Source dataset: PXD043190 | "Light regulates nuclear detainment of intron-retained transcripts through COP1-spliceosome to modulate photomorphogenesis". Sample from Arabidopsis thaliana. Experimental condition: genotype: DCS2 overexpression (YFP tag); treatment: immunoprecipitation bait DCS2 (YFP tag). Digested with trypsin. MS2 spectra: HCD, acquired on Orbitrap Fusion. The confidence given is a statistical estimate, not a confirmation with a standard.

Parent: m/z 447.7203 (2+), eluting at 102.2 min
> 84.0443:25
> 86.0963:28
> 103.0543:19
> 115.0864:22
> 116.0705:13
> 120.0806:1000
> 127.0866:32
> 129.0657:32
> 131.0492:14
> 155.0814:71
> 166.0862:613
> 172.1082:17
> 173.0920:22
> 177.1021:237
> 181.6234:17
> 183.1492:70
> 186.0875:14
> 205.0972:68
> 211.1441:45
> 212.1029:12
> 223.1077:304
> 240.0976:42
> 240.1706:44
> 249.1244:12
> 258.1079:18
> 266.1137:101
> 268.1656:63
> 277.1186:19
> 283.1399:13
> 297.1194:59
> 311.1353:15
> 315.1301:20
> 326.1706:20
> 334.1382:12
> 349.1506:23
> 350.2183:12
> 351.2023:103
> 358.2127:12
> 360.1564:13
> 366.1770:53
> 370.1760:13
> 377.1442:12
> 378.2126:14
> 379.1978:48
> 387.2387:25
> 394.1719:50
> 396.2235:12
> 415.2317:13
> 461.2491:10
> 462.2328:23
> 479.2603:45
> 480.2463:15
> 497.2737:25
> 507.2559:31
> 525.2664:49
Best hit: EQGPLFGF - 98%
Molecular formula: C43H59N9O12
Explained intensity: 72%
Backbone bonds with an ion: 5 of 7
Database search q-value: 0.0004
Termini: one end was not made by the enzyme
Stretches of unproven order: E1-Q2, P4-L5
Peaks accounted for:
y1+ 166.0862
y2+ 223.1077
y3+ 370.1760
b2+ 258.1079
b3+ 315.1301
b5+ 525.2664
y2-H2O+ 205.0972
b2-H2O+ 240.0976
b3-H2O+ 297.1194
b4-H2O+ 394.1719
b5-H2O+ 507.2559
a5+ 497.2737
int(GP-CO) 127.0866
int(GP) 155.0814
int(PL-CO) 183.1492
int(QG) 186.0875
int(PL) 211.1441
int(GPL) 268.1656
int(QGP) 283.1399
int(PLF) 358.2127
int(QGPL) 396.2235
int(GPLF) 415.2317
E-H2O immonium 84.0443
L/I immonium 86.0963
F immonium 120.0806